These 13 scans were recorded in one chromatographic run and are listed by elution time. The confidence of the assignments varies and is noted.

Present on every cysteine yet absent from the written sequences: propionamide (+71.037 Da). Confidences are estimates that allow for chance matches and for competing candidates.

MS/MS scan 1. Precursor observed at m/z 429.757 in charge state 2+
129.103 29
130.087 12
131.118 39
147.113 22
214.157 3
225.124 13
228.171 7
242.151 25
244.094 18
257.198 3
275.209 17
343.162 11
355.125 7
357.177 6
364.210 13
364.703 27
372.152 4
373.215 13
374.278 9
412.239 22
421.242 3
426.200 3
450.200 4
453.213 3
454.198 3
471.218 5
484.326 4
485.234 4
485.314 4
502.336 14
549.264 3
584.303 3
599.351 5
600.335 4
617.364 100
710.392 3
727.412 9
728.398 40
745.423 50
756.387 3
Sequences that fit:
- LQDQVKK (almost certain, 99%)
What each peak is: 147.113 y1 | 275.209 y2 | 374.278 y3 | 502.336 y4 | 617.364 y5 | 745.423 y6 | 373.215 y6 2+ | 242.151 b2 | 357.177 b3 | 485.234 b4 | 584.303 b5 | 129.103 y1-H2O | 130.087 y1-NH3 | 257.198 y2-H2O | 484.326 y4-H2O | 485.314 y4-NH3 | 599.351 y5-H2O | 600.335 y5-NH3 | 727.412 y6-H2O | 728.398 y6-NH3 | 364.210 y6-H2O 2+ | 364.703 y6-NH3 2+ | 225.124 b2-NH3 | 214.157 a2 | 421.242 precursor-NH3 2+ | 228.171 int VK | 244.094 int QD | 343.162 int DQV | 372.152 int QDQ | 471.218 int QDQV

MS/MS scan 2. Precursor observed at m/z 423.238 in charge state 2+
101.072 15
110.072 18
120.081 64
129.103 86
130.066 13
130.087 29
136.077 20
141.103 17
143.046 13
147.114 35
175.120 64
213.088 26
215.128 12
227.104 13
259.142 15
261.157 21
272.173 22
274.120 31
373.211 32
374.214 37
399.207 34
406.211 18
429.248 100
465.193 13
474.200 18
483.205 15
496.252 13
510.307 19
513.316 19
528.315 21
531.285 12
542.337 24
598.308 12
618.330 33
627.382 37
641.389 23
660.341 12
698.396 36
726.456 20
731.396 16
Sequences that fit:
- FGQIQPR (highly likely, 90%)
What each peak is: 175.120 y1 | 272.173 y2 | 513.316 y4 | 698.396 y6 | 101.072 imm(Q) | 120.081 imm(F)
Further peaks fit a co-eluting peptide: KVAAGTVVIPANK (3+), giving 147.114 y1 | 261.157 y2 | 429.248 y4 | 528.315 b6 | 627.382 b7 | 726.456 b8

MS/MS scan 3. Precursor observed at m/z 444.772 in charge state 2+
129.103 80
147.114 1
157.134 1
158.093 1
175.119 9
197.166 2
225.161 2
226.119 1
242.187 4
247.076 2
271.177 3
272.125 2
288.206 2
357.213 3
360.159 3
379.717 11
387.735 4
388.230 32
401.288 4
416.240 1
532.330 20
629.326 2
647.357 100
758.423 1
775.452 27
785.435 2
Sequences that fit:
- IKDMIIR (more likely than not, 80%)
- LKDMIIR (less likely, 15%)
The I/L forms fit the peaks equally well.
What each peak is (first sequence): 175.119 y1 | 288.206 y2 | 401.288 y3 | 532.330 y4 | 647.357 y5 | 775.452 y6 | 388.230 y6 2+ | 242.187 b2 | 357.213 b3 | 158.093 y1-NH3 | 271.177 y2-NH3 | 758.423 y6-NH3 | 379.717 y6-NH3 2+ | 225.161 b2-NH3 | 247.076 int DM | 360.159 int DMI

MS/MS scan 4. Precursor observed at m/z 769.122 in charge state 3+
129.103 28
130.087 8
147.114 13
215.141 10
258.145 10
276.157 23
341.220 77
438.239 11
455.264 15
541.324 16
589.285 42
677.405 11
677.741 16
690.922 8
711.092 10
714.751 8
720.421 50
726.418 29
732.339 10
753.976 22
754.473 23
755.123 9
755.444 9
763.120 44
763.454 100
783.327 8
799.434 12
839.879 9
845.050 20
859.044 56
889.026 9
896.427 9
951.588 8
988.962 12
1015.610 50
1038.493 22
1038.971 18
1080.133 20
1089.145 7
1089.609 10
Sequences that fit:
- MKIRPLGERVVVKPLPSEEK (highly likely, 90%)
What each peak is: 147.114 y1 | 276.157 y2 | 589.285 y5 | 799.434 y7 | 690.922 y12 2+ | 755.444 y13 2+ | 889.026 y16 2+ | 541.324 b9 2+ | 753.976 b13 2+ | 859.044 b15 2+ | 1015.610 b18 2+ | 1080.133 b19 2+ | 129.103 y1-H2O | 130.087 y1-NH3 | 258.145 y2-H2O | 455.264 y8-H2O 2+ | 763.120 precursor-H2O 3+ | 763.454 precursor-NH3 3+ | 754.473 b13 2+ 13C

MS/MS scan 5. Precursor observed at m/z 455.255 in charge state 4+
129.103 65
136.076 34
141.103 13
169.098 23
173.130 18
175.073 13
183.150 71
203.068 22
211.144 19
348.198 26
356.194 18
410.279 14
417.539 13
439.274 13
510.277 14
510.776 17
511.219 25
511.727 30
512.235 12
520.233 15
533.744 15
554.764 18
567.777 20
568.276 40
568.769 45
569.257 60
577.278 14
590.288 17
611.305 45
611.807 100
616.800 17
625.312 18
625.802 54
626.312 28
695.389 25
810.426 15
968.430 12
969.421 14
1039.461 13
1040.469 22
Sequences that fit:
- YLSHLPVVVDPSHGIGK (about even, 60%)
- anything else (about even, 40%)
What each peak is: 695.389 y7 | 348.198 y7 2+ | 810.426 y8 | 356.194 b6 2+ | 129.103 y1-H2O | 136.076 imm(Y)

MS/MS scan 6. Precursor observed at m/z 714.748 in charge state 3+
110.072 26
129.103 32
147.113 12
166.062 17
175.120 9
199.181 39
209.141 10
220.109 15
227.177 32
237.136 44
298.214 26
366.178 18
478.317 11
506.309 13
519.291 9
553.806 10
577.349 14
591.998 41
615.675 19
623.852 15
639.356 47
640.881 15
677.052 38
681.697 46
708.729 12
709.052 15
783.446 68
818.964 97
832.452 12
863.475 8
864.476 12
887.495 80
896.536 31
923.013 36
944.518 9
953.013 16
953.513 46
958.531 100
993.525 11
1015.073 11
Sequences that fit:
- ILAAHAGLDRVEPGQLINVR (highly likely, 90%)
What each peak is: 175.120 y1 | 896.536 y8 | 640.881 y11 2+ | 783.446 y14 2+ | 818.964 y15 2+ | 887.495 y16 2+ | 923.013 y17 2+ | 615.675 y17 3+ | 958.531 y18 2+ | 639.356 y18 3+ | 1015.073 y19 2+ | 677.052 y19 3+ | 227.177 b2 | 298.214 b3 | 506.309 b5 | 577.349 b6 | 623.852 b12 2+ | 199.181 a2 | 478.317 a5 | 110.072 imm(H)

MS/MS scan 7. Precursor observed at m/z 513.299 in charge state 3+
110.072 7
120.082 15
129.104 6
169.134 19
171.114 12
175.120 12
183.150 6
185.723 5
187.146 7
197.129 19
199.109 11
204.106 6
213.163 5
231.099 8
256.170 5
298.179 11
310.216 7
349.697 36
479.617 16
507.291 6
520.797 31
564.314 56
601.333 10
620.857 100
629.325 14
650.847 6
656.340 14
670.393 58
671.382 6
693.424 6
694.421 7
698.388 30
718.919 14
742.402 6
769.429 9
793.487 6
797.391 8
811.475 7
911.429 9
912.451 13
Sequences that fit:
- TPVLSPALAEVERR (highly likely, 90%)
What each peak is: 175.120 y1 | 520.797 y9 2+ | 564.314 y10 2+ | 620.857 y11 2+ | 670.393 y12 2+ | 718.919 y13 2+ | 479.617 y13 3+ | 199.109 b2 | 298.179 b3 | 171.114 a2 | 507.291 precursor-H2O 3+ | 169.134 int PV-CO | 197.129 int PV | 213.163 int VL | 256.170 int ALA | 310.216 int PVL

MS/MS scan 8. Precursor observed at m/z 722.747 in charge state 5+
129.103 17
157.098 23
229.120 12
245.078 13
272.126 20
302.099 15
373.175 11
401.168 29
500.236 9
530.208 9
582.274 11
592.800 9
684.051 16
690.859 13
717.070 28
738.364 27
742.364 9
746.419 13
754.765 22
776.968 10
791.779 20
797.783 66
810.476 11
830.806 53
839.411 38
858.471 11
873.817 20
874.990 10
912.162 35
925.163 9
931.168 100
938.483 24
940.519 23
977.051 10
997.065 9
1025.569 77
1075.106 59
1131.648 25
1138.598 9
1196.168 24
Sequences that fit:
- SADSHLDFDLDLAKEQSNENPVYYIQYAHAR (about even, 60%)
- anything else (about even, 40%)
What each peak is: 858.471 y7 | 592.800 y9 2+ | 690.859 y11 2+

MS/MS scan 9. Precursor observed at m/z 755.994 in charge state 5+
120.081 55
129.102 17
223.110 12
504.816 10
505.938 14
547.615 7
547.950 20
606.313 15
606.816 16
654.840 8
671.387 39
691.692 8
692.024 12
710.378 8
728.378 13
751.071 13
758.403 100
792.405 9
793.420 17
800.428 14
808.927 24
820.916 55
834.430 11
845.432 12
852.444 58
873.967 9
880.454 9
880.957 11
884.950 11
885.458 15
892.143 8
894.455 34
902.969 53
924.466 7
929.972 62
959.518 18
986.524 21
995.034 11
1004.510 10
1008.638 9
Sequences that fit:
- KIVNETQFHNPFQGFALTSTPSEIRFDPLTGQR (highly likely, 90%)
What each peak is: 671.387 y6 | 758.403 y13 2+ | 505.938 y13 3+ | 808.927 y14 2+ | 852.444 y15 2+ | 902.969 y16 2+ | 959.518 y17 2+ | 995.034 y18 2+ | 606.313 b10 2+ | 654.840 b11 2+ | 728.378 b12 2+ | 792.405 b13 2+ | 820.916 b14 2+ | 547.615 b14 3+ | 894.455 b15 2+ | 929.972 b16 2+ | 986.524 b17 2+ | 691.692 b18 3+ | 120.081 imm(F) | 606.816 b10 2+ 13C | 692.024 b18 3+ 13C

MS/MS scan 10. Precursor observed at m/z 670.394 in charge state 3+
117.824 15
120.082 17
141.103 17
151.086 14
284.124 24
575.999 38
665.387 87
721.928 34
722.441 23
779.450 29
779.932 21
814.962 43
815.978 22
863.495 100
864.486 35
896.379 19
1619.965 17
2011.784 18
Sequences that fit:
- LGIPADLPLVVQISRFDR (highly likely, 90%)
What each peak is: 665.387 y11 2+ | 721.928 y12 2+ | 779.450 y13 2+ | 814.962 y14 2+ | 863.495 y15 2+ | 575.999 y15 3+ | 284.124 int PAD | 120.082 imm(F)

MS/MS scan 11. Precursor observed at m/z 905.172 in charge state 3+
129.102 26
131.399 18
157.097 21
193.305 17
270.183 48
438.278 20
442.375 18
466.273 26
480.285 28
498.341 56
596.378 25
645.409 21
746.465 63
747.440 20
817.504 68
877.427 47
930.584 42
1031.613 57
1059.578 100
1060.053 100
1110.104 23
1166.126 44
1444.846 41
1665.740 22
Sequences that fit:
- VGLLNVGEEETKGNELTLATFPLLR (highly likely, 90%)
What each peak is: 498.341 y4 | 645.409 y5 | 746.465 y6 | 817.504 y7 | 930.584 y8 | 1031.613 y9 | 1444.846 y13 | 1059.578 y19 2+ | 1166.126 y21 2+ | 157.097 b2 | 270.183 b3 | 596.378 b6 | 480.285 b5-NH3 | 129.102 a2

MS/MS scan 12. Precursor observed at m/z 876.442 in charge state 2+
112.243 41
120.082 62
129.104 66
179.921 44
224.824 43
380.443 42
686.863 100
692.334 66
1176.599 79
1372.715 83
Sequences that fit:
- FTMPVLEELGFSPER (about even, 60%)
- anything else (about even, 40%)
What each peak is: 692.334 y6 | 1176.599 y10 | 1372.715 y12 | 686.863 y12 2+ | 120.082 imm(F)

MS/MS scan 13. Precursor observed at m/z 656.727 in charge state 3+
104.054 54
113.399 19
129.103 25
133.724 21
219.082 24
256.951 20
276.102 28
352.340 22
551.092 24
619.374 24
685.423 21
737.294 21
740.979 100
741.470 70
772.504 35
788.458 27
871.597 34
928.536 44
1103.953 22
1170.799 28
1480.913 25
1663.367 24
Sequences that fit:
- MSGLVPNVSVIVATIRALK (about even, 60%)
- anything else (about even, 40%)
What each peak is: 772.504 y7 | 1480.913 y14 | 740.979 y14 2+ | 219.082 b2 | 276.102 b3 | 129.103 y1-H2O | 104.054 imm(M)

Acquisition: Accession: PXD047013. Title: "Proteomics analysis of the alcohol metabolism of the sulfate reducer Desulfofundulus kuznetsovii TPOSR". Species sampled: Desulfofundulus sp. TPOSR. The sample: strain: TPOSR (DSM 110707); genome: GCF_011393055.1; material: cells; treatment: lactate (20 mM) as electron donor; time: mid-exponential phase. The protease used was trypsin. MS/MS on Orbitrap Exploris 480, fragmentation by HCD.